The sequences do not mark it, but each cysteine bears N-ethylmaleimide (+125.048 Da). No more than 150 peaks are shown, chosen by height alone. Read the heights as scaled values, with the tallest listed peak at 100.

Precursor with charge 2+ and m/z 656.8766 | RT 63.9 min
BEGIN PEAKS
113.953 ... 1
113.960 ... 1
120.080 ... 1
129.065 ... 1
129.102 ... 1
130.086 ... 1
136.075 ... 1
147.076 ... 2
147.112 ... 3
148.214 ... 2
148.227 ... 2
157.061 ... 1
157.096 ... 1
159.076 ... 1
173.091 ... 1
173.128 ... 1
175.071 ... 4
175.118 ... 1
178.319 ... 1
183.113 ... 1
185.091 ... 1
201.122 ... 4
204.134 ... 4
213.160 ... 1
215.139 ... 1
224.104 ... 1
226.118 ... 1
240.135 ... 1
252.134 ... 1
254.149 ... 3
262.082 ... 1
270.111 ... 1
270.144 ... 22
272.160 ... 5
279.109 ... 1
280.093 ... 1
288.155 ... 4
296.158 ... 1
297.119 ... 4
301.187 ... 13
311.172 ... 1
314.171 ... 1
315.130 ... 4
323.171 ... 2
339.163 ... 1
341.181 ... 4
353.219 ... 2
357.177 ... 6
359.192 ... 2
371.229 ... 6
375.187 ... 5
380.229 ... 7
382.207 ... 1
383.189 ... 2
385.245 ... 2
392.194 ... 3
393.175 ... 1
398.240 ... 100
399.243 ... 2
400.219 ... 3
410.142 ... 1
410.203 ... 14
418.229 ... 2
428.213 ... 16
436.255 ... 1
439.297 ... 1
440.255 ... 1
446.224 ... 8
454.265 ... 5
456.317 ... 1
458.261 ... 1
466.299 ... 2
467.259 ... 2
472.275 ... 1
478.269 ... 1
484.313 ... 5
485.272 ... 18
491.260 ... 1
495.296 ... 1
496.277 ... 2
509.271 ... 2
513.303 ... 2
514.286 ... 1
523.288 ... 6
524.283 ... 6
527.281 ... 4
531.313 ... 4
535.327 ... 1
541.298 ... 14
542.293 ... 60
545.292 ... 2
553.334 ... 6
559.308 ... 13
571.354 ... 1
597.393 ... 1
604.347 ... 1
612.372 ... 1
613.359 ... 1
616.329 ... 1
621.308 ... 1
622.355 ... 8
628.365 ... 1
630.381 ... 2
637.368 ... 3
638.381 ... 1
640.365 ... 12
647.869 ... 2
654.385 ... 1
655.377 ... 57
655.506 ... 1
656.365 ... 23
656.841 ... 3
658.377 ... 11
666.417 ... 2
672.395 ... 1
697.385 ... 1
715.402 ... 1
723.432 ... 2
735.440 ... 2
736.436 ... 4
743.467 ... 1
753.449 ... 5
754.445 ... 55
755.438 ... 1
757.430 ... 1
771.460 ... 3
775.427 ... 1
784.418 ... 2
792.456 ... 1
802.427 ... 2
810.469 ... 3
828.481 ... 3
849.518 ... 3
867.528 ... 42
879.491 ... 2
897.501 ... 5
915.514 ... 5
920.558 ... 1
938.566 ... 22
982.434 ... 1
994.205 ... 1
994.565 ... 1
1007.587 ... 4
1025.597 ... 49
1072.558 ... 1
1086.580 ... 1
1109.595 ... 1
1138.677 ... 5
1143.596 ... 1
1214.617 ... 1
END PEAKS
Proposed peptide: SSISALVLGSPPGK
Chance of being right: 0.99
Mods: none | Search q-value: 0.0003 | Order taken from the database: V7-L8
Identified fragments: y1 147.112 | y2 204.134 | y3 301.187 | y4 398.240 | y5 485.272 | y6 542.293 | y8 754.445 | y9 867.528 | y10 938.566 | y11 1025.597 | y11²⁺ 513.303 | y12 1138.677 | y13²⁺ 613.359 | b2 175.071 | b3 288.155 | b4 375.187 | b5 446.224 | b6 559.308 | b8 771.460 | b9 828.481 | b10 915.514 | y1-H2O 129.102 | y1-NH3 130.086 | y4-H2O 380.229 | y5-H2O 467.259 | y6-H2O 524.283 | y7-H2O 637.368 | y8-H2O 736.436 | y9-H2O 849.518 | y10-H2O 920.558 | y11-H2O 1007.587 | b2-H2O 157.061 | b3-H2O 270.144 | b4-H2O 357.177 | b5-H2O 428.213 | b6-H2O 541.298 | b7-H2O 640.365 | b8-H2O 753.449 | b9-H2O 810.469 | b10-H2O 897.501 | a2 147.076 | a5 418.229 | a6 531.313 | a8 743.467 | parent-H2O²⁺ 647.869 | int. SP-CO 157.096 | int. SA 159.076 | int. SI-CO 173.128 | int. SI-H2O 183.113 | int. SP 185.091 | int. SI 201.122 | int. LV 213.160 | int. PPG 252.134 | int. ISA-H2O 254.149 | int. ISA 272.160 | int. GSPP 339.163 | int. SISA 359.192 | int. SALV 371.229 | int. ISAL 385.245 | y4 isotope 399.243

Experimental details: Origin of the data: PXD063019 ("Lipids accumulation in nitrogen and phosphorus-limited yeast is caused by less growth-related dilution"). Organisms in this study: Yarrowia lipolytica and Rhodotorula toruloides. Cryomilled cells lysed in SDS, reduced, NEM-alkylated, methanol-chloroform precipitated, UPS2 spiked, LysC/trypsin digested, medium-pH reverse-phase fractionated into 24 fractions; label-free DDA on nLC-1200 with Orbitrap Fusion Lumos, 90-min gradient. Recorded for this sample: strain: IFO0880; material: cells; method: label-free data-dependent acquisition, Orbitrap Fusion Lumos. The proteins had been digested by trypsin. Ions fragmented via HCD.